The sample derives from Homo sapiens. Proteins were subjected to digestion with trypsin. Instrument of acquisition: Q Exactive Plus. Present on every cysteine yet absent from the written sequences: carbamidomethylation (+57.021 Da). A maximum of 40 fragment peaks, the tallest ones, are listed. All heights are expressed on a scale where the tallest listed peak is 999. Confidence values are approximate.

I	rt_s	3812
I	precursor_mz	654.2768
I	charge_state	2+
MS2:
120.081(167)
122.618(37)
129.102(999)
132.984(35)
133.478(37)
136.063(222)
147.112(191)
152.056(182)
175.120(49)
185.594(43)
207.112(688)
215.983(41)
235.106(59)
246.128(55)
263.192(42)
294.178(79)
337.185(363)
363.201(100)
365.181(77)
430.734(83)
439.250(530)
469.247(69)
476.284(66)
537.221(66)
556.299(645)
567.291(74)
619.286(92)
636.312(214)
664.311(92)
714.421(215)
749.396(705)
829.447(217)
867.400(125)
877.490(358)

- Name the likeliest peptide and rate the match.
  * SFKLS(ph)GFS(ph)FK, confident

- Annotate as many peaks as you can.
  y1-H2O (129.102) | b7-H3PO4 (749.396) | a2 (207.112) | y1 (147.112) | Imm-F (120.081) | b3 (363.201) | y2 (294.178) | y5-H3PO4 (567.291) | b4 (476.284) | y8^2 (537.221) | b2 (235.106)

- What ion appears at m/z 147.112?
  That's y1 at m/z 147.112, in other words the last residue (K), charge 1+.

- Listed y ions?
  y1, y2 and y8.

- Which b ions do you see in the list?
  b2, b3 and b4.

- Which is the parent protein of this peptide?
  Myristoylated alanine-rich C-kinase substrate (MARCKS, P29966), residues 163 to 172.